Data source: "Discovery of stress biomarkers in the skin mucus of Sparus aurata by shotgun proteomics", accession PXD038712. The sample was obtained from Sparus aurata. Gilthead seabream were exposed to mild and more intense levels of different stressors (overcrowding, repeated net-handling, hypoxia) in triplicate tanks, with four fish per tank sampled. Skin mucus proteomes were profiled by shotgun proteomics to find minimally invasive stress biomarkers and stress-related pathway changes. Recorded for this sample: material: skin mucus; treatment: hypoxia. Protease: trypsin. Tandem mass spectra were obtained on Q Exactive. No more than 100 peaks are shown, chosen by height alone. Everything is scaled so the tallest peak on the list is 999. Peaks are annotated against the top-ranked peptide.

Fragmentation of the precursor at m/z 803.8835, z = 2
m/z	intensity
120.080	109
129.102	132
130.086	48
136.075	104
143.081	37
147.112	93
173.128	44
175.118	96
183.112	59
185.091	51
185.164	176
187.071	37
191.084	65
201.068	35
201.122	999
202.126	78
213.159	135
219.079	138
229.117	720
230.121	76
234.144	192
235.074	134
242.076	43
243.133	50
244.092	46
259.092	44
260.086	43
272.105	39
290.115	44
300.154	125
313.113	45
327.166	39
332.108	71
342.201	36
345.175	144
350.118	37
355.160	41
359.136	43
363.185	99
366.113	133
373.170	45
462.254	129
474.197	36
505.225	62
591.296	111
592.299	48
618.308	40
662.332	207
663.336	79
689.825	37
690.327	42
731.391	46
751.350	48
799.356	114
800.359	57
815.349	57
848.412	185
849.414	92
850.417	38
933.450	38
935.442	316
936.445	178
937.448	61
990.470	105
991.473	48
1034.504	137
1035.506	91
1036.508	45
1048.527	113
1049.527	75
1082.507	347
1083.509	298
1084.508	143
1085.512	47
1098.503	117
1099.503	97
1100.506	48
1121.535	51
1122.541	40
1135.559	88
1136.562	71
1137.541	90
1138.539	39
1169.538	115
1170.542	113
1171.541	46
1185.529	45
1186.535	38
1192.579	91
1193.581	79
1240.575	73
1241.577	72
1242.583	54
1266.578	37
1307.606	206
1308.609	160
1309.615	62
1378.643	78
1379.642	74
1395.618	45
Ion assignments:
147.112: y1 +K
234.144: y2 +S
363.185: y3 +E
462.254: y4 +V
591.296: y5 +E
662.332: y6 +A
848.412: y7 +W
935.442: y8 +S
1048.527: y9 +L
1135.559: y10 +S
1192.579: y11 +G
1307.606: y12 +N[Deamidated]
1378.643: y13 +A
689.825: y13 2+
229.117: b2 +DL
300.154: b3 +A
129.102: y1-H2O
130.086: y1-NH3
345.175: y3-H2O
201.122: a2
187.071: internal-AN[Deamidated]
242.076: internal-N[Deamidated]GS-H2O
244.092: internal-AN[Deamidated]G
260.086: internal-N[Deamidated]GS
373.170: internal-N[Deamidated]GSL
474.197: internal-SWAE
202.126: a2 isotope
230.121: b2 isotope
592.299: y5 isotope
663.336: y6 isotope
690.327: y13 2+ isotope
849.414: y7 isotope
850.417: y7 2nd isotope
936.445: y8 isotope
937.448: y8 2nd isotope
1049.527: y9 isotope
1136.562: y10 isotope
1193.581: y11 isotope
1308.609: y12 isotope
1309.615: y12 2nd isotope
1379.642: y13 isotope
Best hit: DLAN[Deamidated]GSLSWAEVESK 99%
Elemental formula: C69H107N17O27; Calculated monoisotopic mass: 1605.7522 Da; Error: +0.1 ppm; Backbone bonds with an ion: 13 of 14; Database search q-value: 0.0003; Protein: Glycine--tRNA ligase (GARS1, A0A671WEN4); Organism: Sparus aurata